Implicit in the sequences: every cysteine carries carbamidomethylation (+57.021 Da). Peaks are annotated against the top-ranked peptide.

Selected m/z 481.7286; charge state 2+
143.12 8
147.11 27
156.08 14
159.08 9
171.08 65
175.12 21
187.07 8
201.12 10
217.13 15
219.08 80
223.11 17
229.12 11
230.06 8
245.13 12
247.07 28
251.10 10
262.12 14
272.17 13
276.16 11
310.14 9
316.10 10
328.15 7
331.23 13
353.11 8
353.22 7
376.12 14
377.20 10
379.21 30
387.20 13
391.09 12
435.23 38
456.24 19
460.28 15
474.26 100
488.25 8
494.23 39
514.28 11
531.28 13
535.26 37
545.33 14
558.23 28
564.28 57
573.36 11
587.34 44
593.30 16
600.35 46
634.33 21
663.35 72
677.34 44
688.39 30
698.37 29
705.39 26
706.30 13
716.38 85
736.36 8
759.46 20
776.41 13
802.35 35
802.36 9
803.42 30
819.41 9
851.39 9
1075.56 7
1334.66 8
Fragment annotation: y1 +K (147.11), y2 +E (276.16), y3 +T (377.20), y4 +P (474.26), y5 +L (587.34), y6 +E (716.38), b2 +DM (247.07), b3 +E (376.12), y4-H2O (456.24), y4-NH3^2 (229.12), y6-H2O (698.37), a2 (219.08), internal PTE-H2O (310.14), internal PTE (328.15)
Peptide: DMELPTEK
ID confidence: near certain, 99%
Modified residues: none
Theoretical neutral mass: 961.4426 Da
Bonds covered: 6 of 7
Measured neutral mass: 961.443 Da
Order taken from the database: D1-M2

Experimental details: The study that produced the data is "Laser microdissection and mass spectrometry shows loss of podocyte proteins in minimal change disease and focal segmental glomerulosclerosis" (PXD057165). Biological source: Homo sapiens. The sample: material: kidney glomeruli (laser-microdissected, FFPE biopsy); clinical group: membranous nephropathy. Proteins were proteolysed with trypsin. Analysis was carried out on Q Exactive.